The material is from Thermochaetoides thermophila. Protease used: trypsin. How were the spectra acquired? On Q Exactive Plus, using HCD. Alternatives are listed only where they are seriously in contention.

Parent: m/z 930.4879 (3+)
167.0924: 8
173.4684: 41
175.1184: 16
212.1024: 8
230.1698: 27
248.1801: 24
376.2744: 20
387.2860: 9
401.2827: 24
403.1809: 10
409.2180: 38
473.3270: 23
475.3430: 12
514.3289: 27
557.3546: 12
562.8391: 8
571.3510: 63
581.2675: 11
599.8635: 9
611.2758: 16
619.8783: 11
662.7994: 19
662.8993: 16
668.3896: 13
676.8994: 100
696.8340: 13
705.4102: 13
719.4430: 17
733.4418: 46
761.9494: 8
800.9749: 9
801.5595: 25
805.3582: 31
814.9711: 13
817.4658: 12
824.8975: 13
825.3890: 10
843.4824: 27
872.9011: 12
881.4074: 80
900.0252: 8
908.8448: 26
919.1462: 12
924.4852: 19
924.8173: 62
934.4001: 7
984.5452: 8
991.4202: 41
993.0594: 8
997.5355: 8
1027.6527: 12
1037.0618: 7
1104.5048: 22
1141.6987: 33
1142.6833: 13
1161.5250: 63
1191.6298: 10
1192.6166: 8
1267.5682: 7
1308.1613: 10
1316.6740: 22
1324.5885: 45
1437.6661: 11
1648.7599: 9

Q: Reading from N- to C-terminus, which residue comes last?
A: Arginine, symbol R.

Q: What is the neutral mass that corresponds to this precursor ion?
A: Result 2788.442 Da; calc: (m/z − 1.00728) × 3.

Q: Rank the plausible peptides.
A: [TMT6plex]-TK[TMT6plex]LPENPNLYGLGEH[Carbamidomethyl]SDSFR
Estimated confidence: strong, 90%

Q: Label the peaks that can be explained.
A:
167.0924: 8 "?"
173.4684: 41 "?"
175.1184: 16 "y1"
212.1024: 8 "internal NP"
230.1698: 27 "intact tag"
248.1801: 24 "?"
376.2744: 20 "?"
387.2860: 9 "?"
401.2827: 24 "b3++"
403.1809: 10 "y6++"
409.2180: 38 "y3"
473.3270: 23 "?"
475.3430: 12 "?"
514.3289: 27 "b5++"
557.3546: 12 "?"
562.8391: 8 "b6-NH3++"
571.3510: 63 "b6++"
581.2675: 11 "y10++"
599.8635: 9 "?"
611.2758: 16 "y5"
619.8783: 11 "b7++"
662.7994: 19 "y11++"
662.8993: 16 "?"
668.3896: 13 "b8-NH3++"
676.8994: 100 "b8++"
696.8340: 13 "?"
705.4102: 13 "?"
719.4430: 17 "?"
733.4418: 46 "b9++"
761.9494: 8 "?"
800.9749: 9 "?"
801.5595: 25 "b3"
805.3582: 31 "y6"
814.9711: 13 "b10++"
817.4658: 12 "?"
824.8975: 13 "?"
825.3890: 10 "?"
843.4824: 27 "b11++"
872.9011: 12 "y15-H2O++"
881.4074: 80 "?"
900.0252: 8 "b12++"
908.8448: 26 "?"
919.1462: 12 "?"
924.4852: 19 "precursor-H2O+++"
924.8173: 62 "precursor-NH3+++"
934.4001: 7 "y7"
984.5452: 8 "b14-NH3++"
991.4202: 41 "y8"
993.0594: 8 "b14++"
997.5355: 8 "?"
1027.6527: 12 "b5"
1037.0618: 7 "?"
1104.5048: 22 "y9"
1141.6987: 33 "b6"
1142.6833: 13 "?"
1161.5250: 63 "y10"
1191.6298: 10 "?"
1192.6166: 8 "?"
1267.5682: 7 "?"
1308.1613: 10 "?"
1316.6740: 22 "?"
1324.5885: 45 "y11"
1437.6661: 11 "y12"
1648.7599: 9 "y14"

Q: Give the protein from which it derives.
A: Probable alpha/beta-glucosidase agdC (CTHT_0050770, G0SD45, Chaetomium thermophilum), residues 163 to 182.

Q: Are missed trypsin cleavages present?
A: 1 in total, after K2.

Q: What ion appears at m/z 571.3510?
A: That peak, m/z 571.3510, is b6++: the first 6 residues (TKLPEN), charge 2+.

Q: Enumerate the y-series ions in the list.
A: y1, y3, y5, y6, y7, y8, y9, y10, y11, y12 and y14.